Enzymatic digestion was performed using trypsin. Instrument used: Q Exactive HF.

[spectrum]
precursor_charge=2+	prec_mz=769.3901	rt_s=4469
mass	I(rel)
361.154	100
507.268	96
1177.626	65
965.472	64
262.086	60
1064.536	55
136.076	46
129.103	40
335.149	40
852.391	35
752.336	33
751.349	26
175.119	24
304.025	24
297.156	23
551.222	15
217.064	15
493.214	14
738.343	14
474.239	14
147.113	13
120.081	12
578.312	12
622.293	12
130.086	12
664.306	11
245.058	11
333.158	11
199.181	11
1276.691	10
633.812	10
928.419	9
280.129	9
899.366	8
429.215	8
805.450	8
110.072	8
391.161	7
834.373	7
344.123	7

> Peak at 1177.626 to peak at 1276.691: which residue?
Spacing 99.065 -> valine (V), residue mass 99.068.

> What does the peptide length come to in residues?
Residue count: 14.

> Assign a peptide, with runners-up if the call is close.
M(ox)NVLVINC(cam)GSSSLK
Est. probability: 99%

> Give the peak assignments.
129.103 [y1-H2O], 130.086 [y1-NH3], 147.113 [y1], 245.058 [b2-NH3], 262.086 [b2], 297.156 [b3-CH4SO], 333.158 [a3], 344.123 [b3-NH3], 361.154 [b3], 474.239 [b4], 578.312 [y6], 738.343 [y7], 834.373 [y8-H2O], 852.391 [y8], 965.472 [y9], 1064.536 [y10], 1177.626 [y11], 1276.691 [y12]

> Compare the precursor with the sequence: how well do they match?
The calculated m/z is 769.3893, so the error is +1.1 ppm.

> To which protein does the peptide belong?
Acetate kinase (ackA, A0AAI8MPH9), residues 1 to 14.